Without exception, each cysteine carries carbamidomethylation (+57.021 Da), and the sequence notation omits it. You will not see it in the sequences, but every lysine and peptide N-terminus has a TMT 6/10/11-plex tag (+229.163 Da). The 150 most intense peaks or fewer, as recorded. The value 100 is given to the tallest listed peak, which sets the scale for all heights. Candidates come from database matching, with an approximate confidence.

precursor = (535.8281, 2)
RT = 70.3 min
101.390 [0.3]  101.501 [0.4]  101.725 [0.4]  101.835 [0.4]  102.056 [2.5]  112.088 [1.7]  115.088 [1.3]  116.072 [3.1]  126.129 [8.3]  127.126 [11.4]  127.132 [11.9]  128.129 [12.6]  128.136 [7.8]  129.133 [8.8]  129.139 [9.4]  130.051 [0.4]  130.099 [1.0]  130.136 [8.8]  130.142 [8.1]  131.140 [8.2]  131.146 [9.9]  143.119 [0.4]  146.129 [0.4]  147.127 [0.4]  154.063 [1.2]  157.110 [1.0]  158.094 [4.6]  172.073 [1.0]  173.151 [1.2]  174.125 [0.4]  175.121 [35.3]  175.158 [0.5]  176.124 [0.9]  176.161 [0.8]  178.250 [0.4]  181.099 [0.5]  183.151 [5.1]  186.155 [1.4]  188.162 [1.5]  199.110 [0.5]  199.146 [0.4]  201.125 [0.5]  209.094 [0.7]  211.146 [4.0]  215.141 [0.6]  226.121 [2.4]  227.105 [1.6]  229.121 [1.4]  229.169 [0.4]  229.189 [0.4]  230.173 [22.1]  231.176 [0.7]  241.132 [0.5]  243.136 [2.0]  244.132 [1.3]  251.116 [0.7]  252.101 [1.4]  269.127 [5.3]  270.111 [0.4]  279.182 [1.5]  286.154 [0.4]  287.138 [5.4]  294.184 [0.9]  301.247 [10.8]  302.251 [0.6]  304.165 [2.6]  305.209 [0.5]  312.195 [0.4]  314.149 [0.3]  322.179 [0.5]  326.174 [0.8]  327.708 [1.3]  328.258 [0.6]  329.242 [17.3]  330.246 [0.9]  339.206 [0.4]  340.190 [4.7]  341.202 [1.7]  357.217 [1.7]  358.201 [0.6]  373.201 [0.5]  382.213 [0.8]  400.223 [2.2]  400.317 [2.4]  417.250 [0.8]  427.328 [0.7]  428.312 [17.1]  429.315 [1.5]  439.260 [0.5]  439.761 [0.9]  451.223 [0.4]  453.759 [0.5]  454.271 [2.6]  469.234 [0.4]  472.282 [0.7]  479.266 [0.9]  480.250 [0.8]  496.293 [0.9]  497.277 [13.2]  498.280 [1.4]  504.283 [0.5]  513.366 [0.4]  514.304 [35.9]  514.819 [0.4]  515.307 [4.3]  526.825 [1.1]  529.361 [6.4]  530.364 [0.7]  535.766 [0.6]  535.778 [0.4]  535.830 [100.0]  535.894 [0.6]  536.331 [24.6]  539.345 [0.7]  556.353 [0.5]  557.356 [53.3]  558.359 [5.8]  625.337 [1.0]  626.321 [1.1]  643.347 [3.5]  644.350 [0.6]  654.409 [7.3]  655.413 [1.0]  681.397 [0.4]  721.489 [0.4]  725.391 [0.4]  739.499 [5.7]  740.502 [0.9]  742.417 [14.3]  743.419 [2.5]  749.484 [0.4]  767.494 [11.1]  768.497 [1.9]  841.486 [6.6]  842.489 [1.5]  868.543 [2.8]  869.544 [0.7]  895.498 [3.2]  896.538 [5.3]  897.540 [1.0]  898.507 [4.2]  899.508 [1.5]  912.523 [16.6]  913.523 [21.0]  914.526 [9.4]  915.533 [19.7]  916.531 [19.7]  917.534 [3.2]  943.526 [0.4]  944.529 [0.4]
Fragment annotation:
175.121  y1 +R
304.165  y2 +E
417.250  y3 +L
514.304  y4 +P
643.347  y5 +E
322.179  y5(2+)
742.417  y6 +V
329.242  b1 +V
428.312  b2 +V
557.356  b3 +E
654.409  b4 +P
767.494  b5 +L
896.538  b6 +E
157.110  y1-18
158.094  y1-17
286.154  y2-18
287.138  y2-17
400.223  y3-17
496.293  y4-18
497.277  y4-17
625.337  y5-18
626.321  y5-17
725.391  y6-17
539.345  b3-18
749.484  b5-18
301.247  a1
400.317  a2
529.361  a3
739.499  a5
868.543  a6
526.825  p-18(2+)
535.830  p(2+)
183.151  internal PL-28
199.110  internal EP-28
201.125  internal VE-28
209.094  internal EP-18
211.146  internal PL
215.141  internal LE-28
227.105  internal EP
229.121  internal VE
243.136  internal LE
326.174  internal VEP
340.190  internal EPL
439.260  internal VEPL
469.234  internal EPLE
102.056  imm. E
112.088  imm. R-17
230.173  whole tag
126.129  tag reporter
127.126  tag reporter
127.132  tag reporter
128.129  tag reporter
128.136  tag reporter
129.133  tag reporter
129.139  tag reporter
130.136  tag reporter
130.142  tag reporter
131.140  tag reporter
131.146  tag reporter
176.124  y1 iso1
231.176  whole tag iso1
302.251  a1 iso1
330.246  b1 iso1
429.315  b2 iso1
498.280  y4-17 iso1
515.307  y4 iso1
530.364  a3 iso1
536.331  p(2+) iso1
558.359  b3 iso1
644.350  y5 iso1
655.413  b4 iso1
740.502  a5 iso1
743.419  y6 iso1
768.497  b5 iso1
869.544  a6 iso1
897.540  b6 iso1
Peptide matches:
1. VVEPLER (confidence 99%)
Chemical formula: C45[13C]4H84N11[15N]O14
Theoretical neutral mass: 1069.6334 Da
Explained intensity: 78%
Cleavages seen: 6 of 6
Neutral mass: 1069.642 Da
Peptide ends: one end was not made by the enzyme
Order not fixed by the main ion series: none

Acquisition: The biological material was derived from Desulfitobacterium hafniense DCB-2. Conditions of this sample: strain: DCB-2; material: cells; extract: OFF-Gel peptide fraction; fraction: 02. The proteins were cleaved with trypsin. Mass spectrometer Orbitrap Fusion Lumos, fragmentation HCD.